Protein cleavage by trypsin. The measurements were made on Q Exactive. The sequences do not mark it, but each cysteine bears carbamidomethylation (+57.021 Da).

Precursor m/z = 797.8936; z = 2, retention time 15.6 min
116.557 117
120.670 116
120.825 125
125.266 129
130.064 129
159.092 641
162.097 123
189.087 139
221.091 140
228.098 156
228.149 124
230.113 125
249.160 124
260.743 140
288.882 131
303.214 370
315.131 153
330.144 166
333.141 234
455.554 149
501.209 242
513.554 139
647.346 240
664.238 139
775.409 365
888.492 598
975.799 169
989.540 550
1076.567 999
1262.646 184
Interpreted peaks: 303.21 y2+; 647.35 y5+; 775.41 y6+; 888.49 y7+; 989.54 y8+; 1076.57 y9+; 1262.65 y10+; 189.09 b2+; 333.14 b4+; 228.10 b3-H2O+; 315.13 b4-H2O+; 501.21 b5-H2O+; 230.11 QT internal; 159.09 imm W
Sequence: STGSWSTLQTQDRK (prob. 0.99)
PTMs: none | Formula: C66H107N21O25 | Monoisotopic mass: 1593.7747 Da | Cleavages seen: 8 of 13 | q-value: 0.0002 | Order not shown by the fragments: S1-T2, G3-S4, T10-D12, R13-K14